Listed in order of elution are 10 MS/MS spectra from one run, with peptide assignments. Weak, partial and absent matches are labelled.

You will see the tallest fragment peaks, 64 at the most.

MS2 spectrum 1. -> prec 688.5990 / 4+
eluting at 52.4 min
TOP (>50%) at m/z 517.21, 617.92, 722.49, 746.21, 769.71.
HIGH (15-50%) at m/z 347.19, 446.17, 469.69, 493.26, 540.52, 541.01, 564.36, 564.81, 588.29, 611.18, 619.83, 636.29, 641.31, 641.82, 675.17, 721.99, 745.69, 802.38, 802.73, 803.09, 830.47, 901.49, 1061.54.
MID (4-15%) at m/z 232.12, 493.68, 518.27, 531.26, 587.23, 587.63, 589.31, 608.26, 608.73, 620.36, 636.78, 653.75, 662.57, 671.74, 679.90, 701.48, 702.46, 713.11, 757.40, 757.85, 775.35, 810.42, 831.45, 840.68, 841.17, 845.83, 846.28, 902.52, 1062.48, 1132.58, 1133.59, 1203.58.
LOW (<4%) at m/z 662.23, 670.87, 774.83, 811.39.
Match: [TMTpro]-C[Carbamidomethyl]APRPAGSHPAAAAAC[Carbamidomethyl]AELAAVDGR
Certainty: 99%
Modifications: a TMTpro tag on the N-terminus, carbamidomethylation on C1 and carbamidomethylation on C16 | Error: +0.1 ppm | Termini: one end was not made by the enzyme
Peak identities:
y2: 232.12
y3: 347.19
y4: 446.17
y5: 517.21
y6: 588.29
y7: 701.48
y8: 830.47
y9: 901.49
y10: 1061.54
y10^2: 531.26
y11: 1132.58
y12: 1203.58
y16^2: 757.85
b9^2: 619.83
b12^3: 493.26
b13^2: 774.83
b14^2: 810.42
b14^3: 541.01
b15^2: 846.28
b15^3: 564.36
b16^3: 617.92
b17^3: 641.31
b19^3: 721.99
b20^3: 745.69
b21^3: 769.71
b22^3: 802.73
y6 iso1: 589.31
y7 iso1: 702.46
y8 iso1: 831.45
y9 iso1: 902.52
y10 iso1: 1062.48

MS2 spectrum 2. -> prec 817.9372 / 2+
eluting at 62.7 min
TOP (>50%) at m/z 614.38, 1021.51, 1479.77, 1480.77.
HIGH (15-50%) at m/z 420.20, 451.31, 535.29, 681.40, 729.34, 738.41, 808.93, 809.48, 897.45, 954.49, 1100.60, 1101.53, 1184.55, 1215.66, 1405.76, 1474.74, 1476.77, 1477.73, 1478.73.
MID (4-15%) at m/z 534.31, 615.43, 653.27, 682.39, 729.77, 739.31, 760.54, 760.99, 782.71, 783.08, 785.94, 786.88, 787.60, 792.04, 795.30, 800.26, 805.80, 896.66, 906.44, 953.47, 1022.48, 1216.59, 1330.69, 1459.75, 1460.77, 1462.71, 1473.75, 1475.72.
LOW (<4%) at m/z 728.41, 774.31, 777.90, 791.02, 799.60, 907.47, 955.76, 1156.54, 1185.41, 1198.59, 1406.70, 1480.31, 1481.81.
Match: [TMTpro]-DNFGPAN[Deamidated]YK[TMTpro]
Certainty: 98%
Modifications: a TMTpro tag on the N-terminus, deamidation on N7 and a TMTpro tag on K9 | Error: +0.1 ppm
Peak identities:
y1: 451.31
y2: 614.38
y3: 729.34
y5: 897.45
y6: 954.49
y7: 1101.53
y8: 1215.66
b1: 420.20
b2: 534.31
b3: 681.40
b4: 738.41
b6: 906.44
b7: 1021.51
b8: 1184.55
y8-NH3: 1198.59
a3: 653.27
a8: 1156.54
prec-H2O^2: 808.93
y2 iso1: 615.43
b3 iso1: 682.39
b4 iso1: 739.31
b6 iso1: 907.47
b7 iso1: 1022.48
b8 iso1: 1185.41
y8 iso1: 1216.59

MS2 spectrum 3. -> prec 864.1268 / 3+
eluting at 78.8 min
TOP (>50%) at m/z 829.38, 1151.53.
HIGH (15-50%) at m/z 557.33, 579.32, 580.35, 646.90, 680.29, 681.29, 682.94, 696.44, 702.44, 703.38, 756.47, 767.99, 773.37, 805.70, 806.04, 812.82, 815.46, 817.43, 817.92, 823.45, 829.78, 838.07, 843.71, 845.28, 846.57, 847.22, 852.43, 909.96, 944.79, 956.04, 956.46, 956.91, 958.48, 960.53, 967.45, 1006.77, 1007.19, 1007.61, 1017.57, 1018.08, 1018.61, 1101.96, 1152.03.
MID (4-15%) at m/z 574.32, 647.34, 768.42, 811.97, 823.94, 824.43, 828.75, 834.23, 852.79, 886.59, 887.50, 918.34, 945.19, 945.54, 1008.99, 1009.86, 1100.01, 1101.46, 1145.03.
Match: [TMTpro]-GDTVAVIGC[Carbamidomethyl]GGVGN[Deamidated]AAIAGASLAGAR
Certainty: 35%
Peak identities:
y6: 574.32
y8: 702.44
y9: 773.37
y10: 886.59
y23^2: 1007.19
b7: 960.53
b8: 1017.57
b15^2: 817.43
b18^2: 945.19
b20^2: 1008.99
b6-H2O: 829.38

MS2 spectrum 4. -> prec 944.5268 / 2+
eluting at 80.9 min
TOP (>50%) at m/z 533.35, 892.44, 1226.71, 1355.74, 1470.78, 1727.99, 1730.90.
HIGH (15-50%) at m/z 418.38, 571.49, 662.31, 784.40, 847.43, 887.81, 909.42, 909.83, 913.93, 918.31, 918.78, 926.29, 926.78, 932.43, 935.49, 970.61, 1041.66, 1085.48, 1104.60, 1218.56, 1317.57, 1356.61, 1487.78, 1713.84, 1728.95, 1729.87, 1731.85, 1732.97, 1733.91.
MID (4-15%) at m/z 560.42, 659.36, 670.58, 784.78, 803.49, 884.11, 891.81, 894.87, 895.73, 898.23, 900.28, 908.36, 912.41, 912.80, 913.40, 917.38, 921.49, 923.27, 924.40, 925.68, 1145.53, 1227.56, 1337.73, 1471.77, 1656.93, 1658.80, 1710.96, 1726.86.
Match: [TMTpro]-LDEGQAGENVGLLLR
Certainty: 99%
Modifications: a TMTpro tag on the N-terminus | Error: +0.2 ppm | Termini: one end was not made by the enzyme
Peak identities:
y5: 571.49
y6: 670.58
y7: 784.40
y9: 970.61
y10: 1041.66
y12: 1226.71
y13: 1355.74
y14: 1470.78
b1: 418.38
b2: 533.35
b3: 662.31
b5: 847.43
b6: 918.31
b8: 1104.60
b9: 1218.56
b10: 1317.57
b12: 1487.78
b14: 1713.84
y13-H2O: 1337.73
prec-H2O^2: 935.49
y12 iso1: 1227.56
y13 iso1: 1356.61
y14 iso1: 1471.77

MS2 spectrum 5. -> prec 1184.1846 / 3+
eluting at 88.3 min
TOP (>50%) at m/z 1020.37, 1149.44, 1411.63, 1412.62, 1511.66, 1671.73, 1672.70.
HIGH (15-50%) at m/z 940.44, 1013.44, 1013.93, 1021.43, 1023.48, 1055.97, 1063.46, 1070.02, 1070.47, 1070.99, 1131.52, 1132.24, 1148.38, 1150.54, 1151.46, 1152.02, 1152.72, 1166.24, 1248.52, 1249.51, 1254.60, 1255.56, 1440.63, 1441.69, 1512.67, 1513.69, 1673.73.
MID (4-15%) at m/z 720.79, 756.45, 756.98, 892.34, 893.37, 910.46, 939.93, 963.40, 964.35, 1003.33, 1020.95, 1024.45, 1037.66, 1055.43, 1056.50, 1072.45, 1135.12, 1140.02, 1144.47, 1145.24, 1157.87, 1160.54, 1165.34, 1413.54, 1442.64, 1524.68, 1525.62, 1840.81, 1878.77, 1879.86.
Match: [TMTpro]-C[Carbamidomethyl]VGC[Carbamidomethyl]ELC[Carbamidomethyl]AWAC[Carbamidomethyl]PADAIYVEGADNTEEER as its M+1 isotope
Certainty: 90%
Modifications: a TMTpro tag on the N-terminus, carbamidomethylation on C1, carbamidomethylation on C4, carbamidomethylation on C7 and carbamidomethylation on C11
Peak identities:
y7: 892.34
y8: 963.40
y9: 1020.37
y10: 1149.44
y11: 1248.52
y12: 1411.63
y13: 1524.68
y17: 1878.77
y17^2: 939.93
y19^2: 1055.43
y20^2: 1148.38
b5: 910.46
b6: 1023.48
b8: 1254.60
b9: 1440.63
b10: 1511.66
b11: 1671.73
b15^2: 1013.93
b16^2: 1070.47
y10-H2O: 1131.52
y7 iso1: 893.37
b6 iso1: 1024.45
y10 iso1: 1150.54
y11 iso1: 1249.51
b8 iso1: 1255.56
y12 iso1: 1412.62
b9 iso1: 1441.69
b10 iso1: 1512.67
y13 iso1: 1525.62
b11 iso1: 1672.70
y17 iso1: 1879.86

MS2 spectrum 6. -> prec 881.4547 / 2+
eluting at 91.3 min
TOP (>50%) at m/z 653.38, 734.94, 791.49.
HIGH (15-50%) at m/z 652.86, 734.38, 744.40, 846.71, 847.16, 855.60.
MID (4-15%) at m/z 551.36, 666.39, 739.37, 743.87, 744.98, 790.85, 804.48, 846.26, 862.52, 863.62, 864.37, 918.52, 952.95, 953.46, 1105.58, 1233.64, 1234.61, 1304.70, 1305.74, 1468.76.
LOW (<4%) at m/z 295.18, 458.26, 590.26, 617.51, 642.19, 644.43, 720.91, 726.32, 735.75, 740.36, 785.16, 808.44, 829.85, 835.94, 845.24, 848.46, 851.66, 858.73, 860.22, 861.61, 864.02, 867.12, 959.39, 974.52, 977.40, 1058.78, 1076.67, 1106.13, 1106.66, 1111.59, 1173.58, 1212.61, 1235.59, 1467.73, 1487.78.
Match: [TMTpro]-FVDPVDQQAYLY
Certainty: 90%
Modifications: a TMTpro tag on the N-terminus | Error: +0.1 ppm | Termini: one end was not made by the enzyme
Peak identities:
y2: 295.18
y3: 458.26
b2: 551.36
b3: 666.39
b5: 862.52
b6: 977.40
b7: 1105.58
b8: 1233.64
b9: 1304.70
b10: 1467.73
b6-H2O: 959.39

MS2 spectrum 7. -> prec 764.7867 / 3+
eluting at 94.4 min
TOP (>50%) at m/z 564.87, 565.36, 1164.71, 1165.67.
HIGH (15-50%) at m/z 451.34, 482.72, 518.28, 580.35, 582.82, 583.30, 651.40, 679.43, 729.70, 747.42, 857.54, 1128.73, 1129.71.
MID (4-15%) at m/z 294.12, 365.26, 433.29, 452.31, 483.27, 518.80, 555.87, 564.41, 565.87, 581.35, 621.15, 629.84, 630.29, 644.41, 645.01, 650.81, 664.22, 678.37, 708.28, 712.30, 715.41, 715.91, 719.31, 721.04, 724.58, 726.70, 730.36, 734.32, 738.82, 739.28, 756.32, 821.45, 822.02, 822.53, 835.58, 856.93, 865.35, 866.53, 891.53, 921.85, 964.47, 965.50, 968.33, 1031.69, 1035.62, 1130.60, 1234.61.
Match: [TMTpro]-VSNLFVAEPPVALAEK[TMTpro]
Certainty: 99%
Modifications: a TMTpro tag on the N-terminus and a TMTpro tag on K16 | Error: -0.1 ppm | Termini: one end was not made by the enzyme
Peak identities:
y1: 451.34
y2: 580.35
y3: 651.40
y5: 835.58
y7: 1031.69
y8: 1128.73
y8^2: 564.87
y9^2: 629.84
b6: 964.47
b7: 1035.62
b7^2: 518.28
b8: 1164.71
b8^2: 583.30
b11^2: 729.70
b13^2: 821.45
b14^2: 856.93
y4-NH3: 747.42
y8-H2O^2: 555.87
y1-H2O or b5^2: 433.29
y1 iso1: 452.31
y2 iso1: 581.35
b6 iso1: 965.50
y8 iso1: 1129.71
b8 iso1: 1165.67

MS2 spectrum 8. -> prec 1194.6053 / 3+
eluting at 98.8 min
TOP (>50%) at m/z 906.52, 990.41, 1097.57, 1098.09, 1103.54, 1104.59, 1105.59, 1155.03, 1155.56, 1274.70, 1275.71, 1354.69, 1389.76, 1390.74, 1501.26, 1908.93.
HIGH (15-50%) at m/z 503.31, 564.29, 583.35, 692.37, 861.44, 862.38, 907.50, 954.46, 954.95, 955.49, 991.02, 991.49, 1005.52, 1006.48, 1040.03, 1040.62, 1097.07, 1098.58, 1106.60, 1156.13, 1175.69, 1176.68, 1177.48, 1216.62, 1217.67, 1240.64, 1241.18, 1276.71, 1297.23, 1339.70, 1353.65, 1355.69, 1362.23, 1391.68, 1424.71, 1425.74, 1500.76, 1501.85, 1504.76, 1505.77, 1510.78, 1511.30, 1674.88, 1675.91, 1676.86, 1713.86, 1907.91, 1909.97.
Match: [TMTpro]-SGDGAVDVVAVN[Deamidated]DVAPTATLAHLLEYDSTYGR
Certainty: 95%
Modifications: a TMTpro tag on the N-terminus and deamidation on N12 | Error: +2.3 ppm
Peak identities:
y5: 583.35
y7: 861.44
y8: 990.41
y9: 1103.54
y10: 1216.62
y11: 1353.65
y12: 1424.71
y17: 1907.91
y17^2: 954.95
y19^2: 1040.03
y20^2: 1097.07
y21^2: 1155.03
b3: 564.29
b5: 692.37
b8: 1005.52
b8^2: 503.31
b9: 1104.59
b10: 1175.69
b11: 1274.70
b12: 1389.76
b13: 1504.76
b15: 1674.88
b23^2: 1240.64
b30^2: 1675.91
b27^2 or y29-H2O^2: 1500.76
b8 iso1: 1006.48
b9 iso1: 1105.59

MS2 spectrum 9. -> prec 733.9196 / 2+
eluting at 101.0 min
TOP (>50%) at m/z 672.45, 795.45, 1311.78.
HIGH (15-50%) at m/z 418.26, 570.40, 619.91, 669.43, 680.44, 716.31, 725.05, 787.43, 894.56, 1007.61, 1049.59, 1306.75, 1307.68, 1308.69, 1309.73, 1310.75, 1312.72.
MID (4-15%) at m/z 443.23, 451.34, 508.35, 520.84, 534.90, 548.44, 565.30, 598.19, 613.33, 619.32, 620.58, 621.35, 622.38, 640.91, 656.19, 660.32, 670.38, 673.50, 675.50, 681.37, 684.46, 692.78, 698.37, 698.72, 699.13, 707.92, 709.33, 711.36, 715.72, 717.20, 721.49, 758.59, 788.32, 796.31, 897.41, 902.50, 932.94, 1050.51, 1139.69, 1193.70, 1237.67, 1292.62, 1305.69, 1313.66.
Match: [TMTpro]-LFDDVLWVR
Certainty: 99%
Modifications: a TMTpro tag on the N-terminus | Error: -0.5 ppm | Termini: one end was not made by the enzyme
Peak identities:
y5: 672.45
y6: 787.43
y7: 902.50
y8: 1049.59
b1: 418.26
b2: 565.30
b3: 680.44
b4: 795.45
b5: 894.56
b6: 1007.61
b7: 1193.70
b8: 1292.62
y3-NH3: 443.23
prec-H2O^2: 725.05
y5 iso1: 673.50
b3 iso1: 681.37
y6 iso1: 788.32
b4 iso1: 796.31
y8 iso1: 1050.51

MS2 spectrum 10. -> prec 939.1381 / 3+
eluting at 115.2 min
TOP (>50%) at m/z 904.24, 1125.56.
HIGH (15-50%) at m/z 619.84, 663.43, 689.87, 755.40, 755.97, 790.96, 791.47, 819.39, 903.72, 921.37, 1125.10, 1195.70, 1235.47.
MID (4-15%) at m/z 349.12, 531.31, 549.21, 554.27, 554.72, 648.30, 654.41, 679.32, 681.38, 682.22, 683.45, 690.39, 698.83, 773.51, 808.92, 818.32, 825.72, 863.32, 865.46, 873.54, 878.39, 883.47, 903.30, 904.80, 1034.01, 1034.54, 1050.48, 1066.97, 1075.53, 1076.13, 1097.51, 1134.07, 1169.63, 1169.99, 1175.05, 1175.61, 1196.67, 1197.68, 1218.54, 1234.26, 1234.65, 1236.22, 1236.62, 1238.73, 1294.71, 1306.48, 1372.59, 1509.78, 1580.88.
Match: [TMTpro]-DTFAWTVLSALAGQVDSTVAEDNT
Certainty: 90%
Modifications: a TMTpro tag on the N-terminus | Error: +1.4 ppm | Termini: one end was not made by the enzyme
Peak identities:
y3: 349.12
y5: 549.21
y6: 648.30
y10: 1050.48
y12: 1235.47
y13: 1306.48
b7: 1125.56
b8: 1238.73
b8^2: 619.84
b9^2: 663.43
b10^2: 698.83
b11: 1509.78
b11^2: 755.40
b12: 1580.88
b12^2: 790.96
b14^2: 883.47
b17^2: 1034.01
b19^2: 1134.07
b20^2: 1169.99
b21^2: 1234.26
y5-H2O: 531.31
y8-H2O: 818.32
b18-H2O^2: 1075.53
b19-H2O^2: 1125.10
b13^2 or y8-NH3: 819.39

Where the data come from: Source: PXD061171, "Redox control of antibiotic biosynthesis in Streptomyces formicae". The biological material was derived from Streptomyces formicae. Experimental condition: material: whole-cell biomass; medium: SFM agar; time: 5 days growth. Protease for the digest: trypsin. MS/MS on Orbitrap Eclipse, fragmentation by CID. Fragment masses are of low resolution, good to about 0.5 m/z.